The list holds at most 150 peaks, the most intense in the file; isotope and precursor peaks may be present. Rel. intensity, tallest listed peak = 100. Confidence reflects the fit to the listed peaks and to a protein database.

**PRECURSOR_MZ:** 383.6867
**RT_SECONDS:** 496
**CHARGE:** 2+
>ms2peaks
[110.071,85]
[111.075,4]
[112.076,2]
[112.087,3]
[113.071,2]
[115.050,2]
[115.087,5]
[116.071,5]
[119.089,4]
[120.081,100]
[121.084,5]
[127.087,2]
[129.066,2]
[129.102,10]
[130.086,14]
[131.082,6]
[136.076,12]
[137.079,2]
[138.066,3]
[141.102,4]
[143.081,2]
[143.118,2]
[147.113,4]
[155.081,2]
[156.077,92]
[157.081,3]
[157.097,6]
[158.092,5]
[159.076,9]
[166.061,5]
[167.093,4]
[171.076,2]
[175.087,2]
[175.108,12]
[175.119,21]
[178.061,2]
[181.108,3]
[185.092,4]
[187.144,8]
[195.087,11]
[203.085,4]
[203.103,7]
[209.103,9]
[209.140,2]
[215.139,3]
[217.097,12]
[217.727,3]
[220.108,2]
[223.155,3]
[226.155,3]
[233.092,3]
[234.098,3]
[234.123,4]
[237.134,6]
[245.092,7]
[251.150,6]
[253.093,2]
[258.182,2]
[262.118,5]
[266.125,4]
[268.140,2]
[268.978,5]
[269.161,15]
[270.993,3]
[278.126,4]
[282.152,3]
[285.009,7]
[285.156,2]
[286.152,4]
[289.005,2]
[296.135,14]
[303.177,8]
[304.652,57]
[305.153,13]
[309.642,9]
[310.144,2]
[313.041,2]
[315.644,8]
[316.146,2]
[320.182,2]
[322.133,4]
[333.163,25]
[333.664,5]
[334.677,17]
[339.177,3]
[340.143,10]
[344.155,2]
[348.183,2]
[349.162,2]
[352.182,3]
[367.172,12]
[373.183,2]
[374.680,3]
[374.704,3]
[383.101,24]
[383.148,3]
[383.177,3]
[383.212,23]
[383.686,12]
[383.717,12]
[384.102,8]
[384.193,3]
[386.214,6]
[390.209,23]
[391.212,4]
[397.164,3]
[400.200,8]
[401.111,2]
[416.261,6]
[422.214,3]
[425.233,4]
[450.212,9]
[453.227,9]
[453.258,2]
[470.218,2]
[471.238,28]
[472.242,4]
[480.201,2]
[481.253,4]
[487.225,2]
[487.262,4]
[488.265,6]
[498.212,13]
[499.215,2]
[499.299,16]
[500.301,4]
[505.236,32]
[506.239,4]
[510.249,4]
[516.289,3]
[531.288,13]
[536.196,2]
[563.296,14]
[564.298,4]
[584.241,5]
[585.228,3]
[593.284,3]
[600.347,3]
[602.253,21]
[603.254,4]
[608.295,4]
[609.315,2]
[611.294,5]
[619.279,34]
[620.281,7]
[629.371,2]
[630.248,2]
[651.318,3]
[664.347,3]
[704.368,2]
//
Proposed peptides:
1. TGHAMLH | very high, 99%
PTMs: none
Explained intensity: 38%
Bond coverage: 6 of 6
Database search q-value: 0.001
From protein: Succinate dehydrogenase [ubiquinone] flavoprotein subunit, mitochondrial (A0A0F7SV99)
Protein positions: 186-192
Organism: Phaffia rhodozyma
Stretches of unproven order: none
Assignments:
ion	m/z
H immonium	110.07
H immonium 13C	111.08
a2	131.08
y1-H2O	138.07
y1	156.08
y1 13C	157.08
b2	159.08
b4-H2O 2+	175.09
y2-H2O	251.15
int. GHA	266.13
a3	268.14
y2	269.16
b3-H2O	278.13
b3	296.14
y5 2+	304.65
y5 2+ 13C	305.15
y6 2+	333.16
y6 2+ 13C	333.66
a4	339.18
int. HAM	340.14
b4-H2O	349.16
b4	367.17
precursor-H2O 2+	374.68
precursor 2+	383.69
int. GHAM	397.16
y3	400.20
y4-H2O	453.23
a5	470.22
y4	471.24
y4 13C	472.24
b5-H2O	480.20
b5	498.21
b5 13C	499.22
b6-H2O	593.28
y5	608.30
b6	611.29

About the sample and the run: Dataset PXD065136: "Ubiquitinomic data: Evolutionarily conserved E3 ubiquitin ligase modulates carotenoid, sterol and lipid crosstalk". The sample derives from Phaffia rhodozyma. Experimental condition: strain: CBS 6938; material: cells; time: 12 h culture; extract: K-ε-GG ubiquitin remnant peptide enrichment. Digestion enzyme: trypsin. The instrument in this experiment was Q Exactive HF-X; ions were fragmented by HCD.